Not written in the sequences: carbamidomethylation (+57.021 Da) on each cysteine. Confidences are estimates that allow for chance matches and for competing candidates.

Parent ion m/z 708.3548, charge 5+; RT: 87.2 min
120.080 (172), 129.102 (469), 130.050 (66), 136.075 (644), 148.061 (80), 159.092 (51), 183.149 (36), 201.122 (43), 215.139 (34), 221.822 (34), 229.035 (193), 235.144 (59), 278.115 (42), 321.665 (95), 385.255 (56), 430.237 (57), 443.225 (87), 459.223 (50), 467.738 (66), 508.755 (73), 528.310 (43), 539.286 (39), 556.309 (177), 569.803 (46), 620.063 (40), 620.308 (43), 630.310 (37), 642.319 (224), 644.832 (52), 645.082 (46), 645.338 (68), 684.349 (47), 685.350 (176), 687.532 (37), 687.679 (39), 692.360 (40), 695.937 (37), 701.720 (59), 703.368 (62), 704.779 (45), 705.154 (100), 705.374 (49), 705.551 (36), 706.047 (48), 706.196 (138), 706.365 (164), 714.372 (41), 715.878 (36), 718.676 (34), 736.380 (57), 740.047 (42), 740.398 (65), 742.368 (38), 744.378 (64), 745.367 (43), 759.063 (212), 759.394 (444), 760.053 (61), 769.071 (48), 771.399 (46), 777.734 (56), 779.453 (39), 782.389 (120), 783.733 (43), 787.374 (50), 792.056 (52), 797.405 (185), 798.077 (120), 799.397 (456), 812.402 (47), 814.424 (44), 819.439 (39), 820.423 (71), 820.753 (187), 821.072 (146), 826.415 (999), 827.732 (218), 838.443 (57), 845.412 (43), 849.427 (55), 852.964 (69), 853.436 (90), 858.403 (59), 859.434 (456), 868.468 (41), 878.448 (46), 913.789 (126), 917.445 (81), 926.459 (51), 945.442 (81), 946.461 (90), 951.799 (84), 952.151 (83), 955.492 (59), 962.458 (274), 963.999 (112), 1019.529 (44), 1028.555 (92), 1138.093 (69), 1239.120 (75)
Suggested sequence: KQGELENYVSDGYKTALTEERRRFCFLVE (prob. 90%)
Mods: only the fixed ones | Formula: C155H241N43O50S | Theoretical neutral mass: 3536.7358 Da | Share of listed intensity explained: 52% | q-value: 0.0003 | From protein: BAR/IMD domain-containing adapter protein 2 (BAIAP2, Q9UQB8) | Protein positions: 171-199 | Protein's organism: Homo sapiens | Measured neutral mass: 3536.738 Da | Stretches of unproven order: K1-E4, Y13-K14, T15-E19, E20-V28
Peak identities: 826.42 -> y20^3+ | 136.08 -> Imm-Y | 799.40 -> b7 | 859.43 -> y21^3+ | 759.39 -> y18^3+ isotope | 962.46 -> b8 | 759.06 -> y18^3+ | 797.41 -> y19^3+ | 556.31 -> b5 | 685.35 -> b6 | 120.08 -> b2-H2O^2+ | 706.37 -> y10^2+ | 913.79 -> y22^3+ | 964.00 -> y15^2+ | 443.23 -> b4 | 951.80 -> y23^3+ | 945.44 -> b8-NH3 | 148.06 -> y1 | 1239.12 -> y20^2+ | 1138.09 -> y18^2+ | 130.05 -> y1-H2O | 955.49 -> y15-NH3^2+ | 812.40 -> y12-H2O^2+ | 771.40 -> a7 | 1019.53 -> y16-NH3^2+ | 620.31 -> internal RRFC | 278.12 -> internal NY | 740.05 -> y17^3+ | 539.29 -> b5-NH3 | 215.14 -> internal LT

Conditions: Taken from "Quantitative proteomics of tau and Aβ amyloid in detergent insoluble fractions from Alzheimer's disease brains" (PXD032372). Sample organism: Homo sapiens. Sample details: material: frontal cortex; clinical group: Alzheimer's disease. For digestion, Lys-N was used. Precursors were fragmented using HCD; instrument: Orbitrap Eclipse.